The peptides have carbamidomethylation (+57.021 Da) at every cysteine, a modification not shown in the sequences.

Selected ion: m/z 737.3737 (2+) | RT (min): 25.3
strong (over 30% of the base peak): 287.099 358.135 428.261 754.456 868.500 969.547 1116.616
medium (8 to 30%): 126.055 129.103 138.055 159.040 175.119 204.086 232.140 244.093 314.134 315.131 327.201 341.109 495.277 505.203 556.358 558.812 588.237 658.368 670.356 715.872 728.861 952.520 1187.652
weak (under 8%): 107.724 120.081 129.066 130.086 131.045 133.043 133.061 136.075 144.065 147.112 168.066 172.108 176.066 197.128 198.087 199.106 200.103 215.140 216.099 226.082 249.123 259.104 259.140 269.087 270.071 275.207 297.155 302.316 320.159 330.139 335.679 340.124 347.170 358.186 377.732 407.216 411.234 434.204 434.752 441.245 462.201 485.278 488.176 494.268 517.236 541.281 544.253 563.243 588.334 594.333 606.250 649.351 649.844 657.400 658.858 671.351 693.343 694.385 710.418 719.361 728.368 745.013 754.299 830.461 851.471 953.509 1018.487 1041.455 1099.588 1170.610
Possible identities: {"[Carbamyl]-DQAFTNPTKPVGR": "85%", "something unlisted": "15%"}
PTMs: carbamylation on the N-terminus
Formula: C63H100N20O21
Monoisotopic mass: 1472.7372 Da
Error: -2.9 ppm
Intensity explained: 73%
Precursor neutral mass: 1472.733 Da
Assignments:
175.119	y1 +R
232.140	y2 +G
428.261	y4 +PV
556.358	y5 +K
657.400	y6 +T
754.456	y7 +P
377.732	y7^2+
868.500	y8 +N
434.752	y8^2+
969.547	y9 +T
485.278	y9^2+
1116.616	y10 +F
558.812	y10^2+
1187.652	y11 +A
594.333	y11^2+
159.040	b1 +[Carbamyl]-D
287.099	b2 +Q
358.135	b3 +A
505.203	b4 +F
606.250	b5 +T
411.234	y4-NH3
851.471	y8-NH3
952.520	y9-NH3
1099.588	y10-NH3
649.351	y12-H2O^2+
649.844	y12-NH3^2+
269.087	b2-H2O
270.071	b2-NH3
340.124	b3-H2O
341.109	b3-NH3
488.176	b4-NH3
588.237	b5-H2O
131.045	a1
259.104	a2
330.139	a3
728.368	parent-H2O^2+
728.861	parent-NH3^2+
172.108	internal QA-CO
197.128	internal PV
198.087	internal TN-H2O
199.106	internal PT
200.103	internal QA
216.099	internal TN
249.123	internal FT
320.159	internal AFT
327.201	internal PTK
347.170	internal QAF
434.204	internal AFTN
441.245	internal NPTK
120.081	immonium F

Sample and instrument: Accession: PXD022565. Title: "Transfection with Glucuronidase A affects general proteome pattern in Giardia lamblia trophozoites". The analysed material came from Giardia duodenalis assemblage B. Recorded for this sample: strain: WBC6; material: trophozoites; genotype: wild type (untransfected); medium: modified TYI-S-33. The protease used was trypsin. The fragmentation method was HCD, and the measurements were made on Q Exactive HF.